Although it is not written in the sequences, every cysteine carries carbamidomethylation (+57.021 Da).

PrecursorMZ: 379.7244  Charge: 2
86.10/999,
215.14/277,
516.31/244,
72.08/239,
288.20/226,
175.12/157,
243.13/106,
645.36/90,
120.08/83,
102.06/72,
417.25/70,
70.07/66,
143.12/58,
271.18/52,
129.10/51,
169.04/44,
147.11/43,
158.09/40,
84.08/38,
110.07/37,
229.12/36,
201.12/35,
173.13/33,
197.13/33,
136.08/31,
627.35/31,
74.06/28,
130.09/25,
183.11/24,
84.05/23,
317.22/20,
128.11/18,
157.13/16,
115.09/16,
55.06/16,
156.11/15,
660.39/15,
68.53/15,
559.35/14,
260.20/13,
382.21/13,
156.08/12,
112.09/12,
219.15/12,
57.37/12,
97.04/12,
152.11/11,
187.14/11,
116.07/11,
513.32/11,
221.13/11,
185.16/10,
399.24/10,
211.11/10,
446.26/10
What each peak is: 147.11 y1; 260.20 y2; 317.22 y3; 516.31 y5; 645.36 y6; 243.13 b2; 129.10 y1-H2O; 130.09 y1-NH3; 627.35 y6-H2O; 215.14 a2; 84.05 Imm-E-H2O; 84.08 Imm-K-NH3; 86.10 Imm-L/I; 102.06 Imm-E
Proposed peptides:
1. LEQAGIK (prob. 0.95)
Modified residues: none | Formula: C33H59N9O11 | Precursor mass error: +1.1 ppm | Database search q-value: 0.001 | Protein match: Isoform 3 of LIM and calponin homology domains-containing protein 1 (LIMCH1, Q9UPQ0-3) | Measured neutral mass: 757.434 Da

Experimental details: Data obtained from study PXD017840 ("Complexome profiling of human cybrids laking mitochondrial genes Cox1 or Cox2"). The biological material was derived from Homo sapiens. Sample conditions: run type: fraction series; strain: 143B osteosarcoma-derived cybrid; genotype: lacking mitochondrial MT-CO1 (Cox1); extract: blue-native gel slice, in-gel tryptic digest; fraction: 32. Protease used: trypsin. Note that the data were acquired on Q Exactive with HCD fragmentation.